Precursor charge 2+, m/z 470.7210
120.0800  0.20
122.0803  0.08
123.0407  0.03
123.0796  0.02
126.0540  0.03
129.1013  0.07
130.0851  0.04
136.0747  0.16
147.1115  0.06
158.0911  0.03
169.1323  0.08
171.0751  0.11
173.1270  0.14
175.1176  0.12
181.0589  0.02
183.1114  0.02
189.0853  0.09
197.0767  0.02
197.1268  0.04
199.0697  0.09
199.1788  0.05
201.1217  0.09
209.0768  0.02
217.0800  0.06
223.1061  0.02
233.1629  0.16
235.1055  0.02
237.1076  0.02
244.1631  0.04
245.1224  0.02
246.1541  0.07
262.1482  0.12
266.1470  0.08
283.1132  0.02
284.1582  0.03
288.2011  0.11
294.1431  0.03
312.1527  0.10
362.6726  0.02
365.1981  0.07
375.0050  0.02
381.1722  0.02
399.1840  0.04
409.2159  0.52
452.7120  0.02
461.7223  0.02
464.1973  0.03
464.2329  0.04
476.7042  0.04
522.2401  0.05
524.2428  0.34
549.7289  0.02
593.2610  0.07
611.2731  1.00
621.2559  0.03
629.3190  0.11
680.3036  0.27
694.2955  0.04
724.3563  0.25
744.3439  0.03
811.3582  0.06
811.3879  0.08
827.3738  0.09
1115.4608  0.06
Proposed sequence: ESLSDFSR [high]
Precursor error: -2.5 ppm | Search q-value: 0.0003 | Residues whose order the peaks leave open: none
Fragment matches:
y(1)	175.1176
y(2)	262.1482
y(3)	409.2159
y(4)	524.2428
y(5)	611.2731
y(6)	724.3563
y(7)	811.3879
b(2)	217.0800
y(1)-NH3	158.0911
y(2)-NH3	245.1224
y(5)-H2O	593.2610
b(2)-H2O	199.0697
b(3)-H2O	312.1527
b(4)-H2O	399.1840
a(2)	189.0853
int SL-CO	173.1270
int SL-H2O	183.1114
int SL	201.1217
int FS	235.1055
immonium F	120.0800

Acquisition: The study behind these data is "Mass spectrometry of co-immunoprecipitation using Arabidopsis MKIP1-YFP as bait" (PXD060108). Organism of origin: Arabidopsis thaliana. Experimental condition: strain: Col-0; extract: anti-YFP co-immunoprecipitate. Proteolysis: trypsin. Mass spectrometer used: Q Exactive. These are deconvoluted peaks, so an ion of higher charge, the precursor included, can appear at its 1+ m/z.